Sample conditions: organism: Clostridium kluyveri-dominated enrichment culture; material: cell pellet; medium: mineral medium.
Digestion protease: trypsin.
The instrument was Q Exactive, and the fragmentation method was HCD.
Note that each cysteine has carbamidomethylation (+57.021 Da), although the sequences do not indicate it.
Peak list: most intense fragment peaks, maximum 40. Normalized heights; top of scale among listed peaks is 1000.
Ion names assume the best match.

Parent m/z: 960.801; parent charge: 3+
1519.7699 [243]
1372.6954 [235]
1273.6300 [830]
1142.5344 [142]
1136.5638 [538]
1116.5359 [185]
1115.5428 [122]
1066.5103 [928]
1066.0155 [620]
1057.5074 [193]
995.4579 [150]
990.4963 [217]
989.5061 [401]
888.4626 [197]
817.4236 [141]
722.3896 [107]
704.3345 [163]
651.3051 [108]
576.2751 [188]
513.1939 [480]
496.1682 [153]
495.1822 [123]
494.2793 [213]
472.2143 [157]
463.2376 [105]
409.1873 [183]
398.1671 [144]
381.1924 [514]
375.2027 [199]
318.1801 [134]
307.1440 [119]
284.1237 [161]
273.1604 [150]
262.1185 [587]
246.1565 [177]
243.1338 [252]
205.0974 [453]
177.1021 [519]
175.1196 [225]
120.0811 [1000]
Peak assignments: 175.1196 -> y1 +R, 246.1565 -> y2 +A, 375.2027 -> y3 +E, 576.2751 -> y5 +SN, 704.3345 -> y6 +Q, 817.4236 -> y7 +I, 888.4626 -> y8 +A, 989.5061 -> y9 +T, 1136.5638 -> y10 +F, 1273.6300 -> y11 +H, 1372.6954 -> y12 +V, 1519.7699 -> y13 +F, 1066.0155 -> y19²⁺, 1115.5428 -> y20²⁺ +V, 205.0974 -> b2 +GF, 262.1185 -> b3 +G, 409.1873 -> b4 +F, 651.3051 -> b6 +IE, 472.2143 -> y4-NH3, 1057.5074 -> y19-NH3²⁺, 177.1021 -> a2, 381.1924 -> a4, 243.1338 -> int(IE), 284.1237 -> int(PGE), 318.1801 -> int(GFI), 398.1671 -> int(PGEN), 513.1939 -> int(PGEND), 120.0811 -> F immonium, 1066.5103 -> y19²⁺ iso1
Rank 1: GFGFIEVPGENDVFVHFTAIQSNEAR (prob. 0.99)
Theoretical neutral mass: 2879.3879 Da; Matched intensity: 86%; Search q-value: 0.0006; Residues whose order the peaks leave open: G1-F2, I5-E6, P8-V13, S22-N23